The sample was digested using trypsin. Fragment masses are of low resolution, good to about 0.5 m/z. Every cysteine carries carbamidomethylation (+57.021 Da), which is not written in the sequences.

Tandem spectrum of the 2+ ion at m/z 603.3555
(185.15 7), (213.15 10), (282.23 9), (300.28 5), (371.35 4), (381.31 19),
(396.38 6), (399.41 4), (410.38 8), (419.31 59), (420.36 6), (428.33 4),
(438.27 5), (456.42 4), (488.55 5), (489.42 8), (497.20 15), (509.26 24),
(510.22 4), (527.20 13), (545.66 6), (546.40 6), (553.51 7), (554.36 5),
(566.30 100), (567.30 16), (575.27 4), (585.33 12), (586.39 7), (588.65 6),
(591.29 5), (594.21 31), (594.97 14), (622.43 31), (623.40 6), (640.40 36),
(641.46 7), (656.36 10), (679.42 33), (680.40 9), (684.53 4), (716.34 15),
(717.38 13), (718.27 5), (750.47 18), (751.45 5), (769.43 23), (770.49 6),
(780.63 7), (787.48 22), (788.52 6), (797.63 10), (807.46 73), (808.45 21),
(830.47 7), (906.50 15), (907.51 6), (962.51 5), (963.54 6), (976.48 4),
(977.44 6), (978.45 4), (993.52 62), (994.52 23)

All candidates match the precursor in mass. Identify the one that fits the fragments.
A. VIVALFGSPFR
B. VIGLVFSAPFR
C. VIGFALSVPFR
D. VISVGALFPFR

Best fit: D
Number of matched b and y ions: 7 for A, 7 for B, 8 for C and 16 for D.

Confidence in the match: 99%
Explained peaks:
566.30  y4
807.46  y7
993.52  y9
419.31  y3
640.40  b7
679.42  y5
622.43  b7-H2O
594.21  prec-H2O++
509.26  b6-H2O
769.43  b8-H2O
994.52  y9 13C
787.48  b8
808.45  y7 13C
381.31  b4-H2O
750.47  y6
567.30  y4 13C
497.20  y9++
906.50  y8
527.20  b6
213.15  b2
282.23  b3-H2O
680.40  y5 13C
641.46  b7 13C
185.15  a2
420.36  y3 13C
788.52  b8 13C
770.49  b8-H2O 13C
907.51  y8 13C
623.40  b7-H2O 13C
300.28  b3
751.45  y6 13C
438.27  b5-H2O
456.42  b5
428.33  a5
371.35  a4
399.41  b4
510.22  b6-H2O 13C
976.48  y9-NH3